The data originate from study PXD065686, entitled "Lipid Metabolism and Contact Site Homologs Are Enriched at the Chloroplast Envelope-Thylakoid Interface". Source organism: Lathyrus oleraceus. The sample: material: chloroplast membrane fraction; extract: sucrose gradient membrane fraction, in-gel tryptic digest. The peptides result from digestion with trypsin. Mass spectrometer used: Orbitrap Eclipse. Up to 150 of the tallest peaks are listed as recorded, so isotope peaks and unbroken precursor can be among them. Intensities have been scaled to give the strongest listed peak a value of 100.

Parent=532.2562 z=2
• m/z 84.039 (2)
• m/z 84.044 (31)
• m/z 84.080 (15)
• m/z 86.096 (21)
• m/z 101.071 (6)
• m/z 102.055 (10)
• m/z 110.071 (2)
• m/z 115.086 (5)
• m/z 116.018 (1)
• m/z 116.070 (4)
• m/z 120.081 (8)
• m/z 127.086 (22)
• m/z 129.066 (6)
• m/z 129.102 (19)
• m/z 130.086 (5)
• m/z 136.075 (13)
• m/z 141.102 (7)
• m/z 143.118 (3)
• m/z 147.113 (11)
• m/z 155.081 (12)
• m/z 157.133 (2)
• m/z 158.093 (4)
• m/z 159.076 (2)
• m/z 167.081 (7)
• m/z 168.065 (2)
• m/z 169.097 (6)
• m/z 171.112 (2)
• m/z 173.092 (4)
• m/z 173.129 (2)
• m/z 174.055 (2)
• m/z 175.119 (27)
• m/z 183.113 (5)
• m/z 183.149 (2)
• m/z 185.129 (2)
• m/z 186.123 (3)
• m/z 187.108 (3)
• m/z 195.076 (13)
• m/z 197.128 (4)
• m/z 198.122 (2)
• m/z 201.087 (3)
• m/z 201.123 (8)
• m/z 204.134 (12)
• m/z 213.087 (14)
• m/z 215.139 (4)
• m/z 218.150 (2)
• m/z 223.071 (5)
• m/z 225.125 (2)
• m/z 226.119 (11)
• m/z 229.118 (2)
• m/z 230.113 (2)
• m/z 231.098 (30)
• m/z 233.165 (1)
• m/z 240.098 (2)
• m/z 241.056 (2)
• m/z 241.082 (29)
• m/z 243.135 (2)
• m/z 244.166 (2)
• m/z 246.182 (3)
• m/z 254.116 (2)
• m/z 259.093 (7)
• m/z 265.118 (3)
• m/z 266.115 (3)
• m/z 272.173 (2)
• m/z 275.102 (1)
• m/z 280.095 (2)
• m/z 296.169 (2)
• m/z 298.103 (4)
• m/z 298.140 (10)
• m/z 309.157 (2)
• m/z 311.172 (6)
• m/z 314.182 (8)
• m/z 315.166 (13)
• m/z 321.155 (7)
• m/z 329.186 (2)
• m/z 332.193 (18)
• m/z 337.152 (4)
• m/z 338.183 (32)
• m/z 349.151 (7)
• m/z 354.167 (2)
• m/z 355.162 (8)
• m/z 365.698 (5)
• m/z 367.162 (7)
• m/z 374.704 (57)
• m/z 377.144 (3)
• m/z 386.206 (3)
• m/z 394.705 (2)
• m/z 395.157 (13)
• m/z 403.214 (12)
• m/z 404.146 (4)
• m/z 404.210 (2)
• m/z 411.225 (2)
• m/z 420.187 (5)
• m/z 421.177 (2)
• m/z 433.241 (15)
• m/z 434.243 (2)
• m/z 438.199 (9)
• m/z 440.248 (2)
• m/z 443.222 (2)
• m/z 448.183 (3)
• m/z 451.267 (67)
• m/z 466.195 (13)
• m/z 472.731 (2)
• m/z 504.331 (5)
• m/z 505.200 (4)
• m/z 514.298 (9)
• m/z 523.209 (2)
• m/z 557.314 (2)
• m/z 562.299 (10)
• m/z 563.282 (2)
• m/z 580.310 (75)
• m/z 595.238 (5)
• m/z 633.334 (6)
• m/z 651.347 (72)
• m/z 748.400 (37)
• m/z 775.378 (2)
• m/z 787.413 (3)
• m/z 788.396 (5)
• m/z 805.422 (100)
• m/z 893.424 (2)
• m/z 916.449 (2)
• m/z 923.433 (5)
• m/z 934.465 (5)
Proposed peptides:
1. EEGPAELYR	near certain, 99%
PTMs: none
Molecular formula: C46H70N12O17
Calculated monoisotopic mass: 1062.4982 Da
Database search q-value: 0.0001
Protein match: Adenine nucleotide transporter bt1 (KIW84_051024, A0A9D4WKY1)
Location: 255-263
Taxon: Pisum sativum
Order not shown by the fragments: none
Identified fragments: imm E-18 (84.044), imm L/I (86.096), a(1) (102.055), int GP-28 (127.086), imm Y (136.075), int PA-28 (141.102), int GP (155.081), y(1)-17 (158.093), int PA (169.097), int AE-28 (173.092), y(1) (175.119), int AE (201.087), int EL-28 (215.139), int EL-18 (225.125), int GPA (226.119), a(2) (231.098), b(2)-18 (241.082), int EL (243.135), b(2) (259.093), b(3)-18 (298.103), int PAE (298.140), y(2)-17 (321.155), y(2) (338.183), int EGPA (355.162), y(6)-18^2+ (365.698), y(6)^2+ (374.704), y(7)-17^2+ (394.705), b(4)-18 (395.157), y(7)^2+ (403.214), int PAEL (411.225), y(3) (451.267), b(5)-18 (466.195), y(4)-18 (562.299), y(4)-17 (563.282), y(4) (580.310), b(6)-18 (595.238), y(5)-18 (633.334), y(5) (651.347), y(6) (748.400), y(7)-18 (787.413), y(7)-17 (788.396), y(7) (805.422), y(8)-18 (916.449), y(8) (934.465)